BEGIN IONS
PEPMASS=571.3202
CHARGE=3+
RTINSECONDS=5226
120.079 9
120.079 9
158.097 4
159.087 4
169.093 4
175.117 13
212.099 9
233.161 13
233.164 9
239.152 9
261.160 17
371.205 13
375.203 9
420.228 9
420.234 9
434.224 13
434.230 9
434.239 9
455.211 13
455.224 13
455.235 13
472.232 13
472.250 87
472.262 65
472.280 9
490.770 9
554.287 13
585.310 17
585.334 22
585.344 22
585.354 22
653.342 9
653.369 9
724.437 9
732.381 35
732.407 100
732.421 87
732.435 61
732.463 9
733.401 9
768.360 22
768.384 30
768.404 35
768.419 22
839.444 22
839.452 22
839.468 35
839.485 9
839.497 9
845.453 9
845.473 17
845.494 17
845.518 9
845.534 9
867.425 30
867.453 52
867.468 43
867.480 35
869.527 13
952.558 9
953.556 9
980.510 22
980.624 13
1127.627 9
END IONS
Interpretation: DVRWPNVIFLPAER, 0.99
Modifications: none
Calculated monoisotopic mass: 1710.9206 Da
Precursor mass error: +10.6 ppm
Explained intensity: 32%
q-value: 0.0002
Precursor neutral mass: 1710.939 Da
Residues the ladder does not order: D1-R3, W4-N6, A12-E13
Fragment annotation: y1 175.117, y3 375.203, y4 472.250, y5 585.334, y6 732.407, y7 845.494, b3 371.205, b6 768.384, b7 867.453, b7 2+ 434.230, b8 2+ 490.770, y4-NH3 455.224, a7 839.452, internal RWPN 554.287, imm F 120.079

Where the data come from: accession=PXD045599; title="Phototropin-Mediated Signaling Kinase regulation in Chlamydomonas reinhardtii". The sample material stems from Chlamydomonas reinhardtii. Peptides were produced with trypsin as the protease. Run on TripleTOF 5600.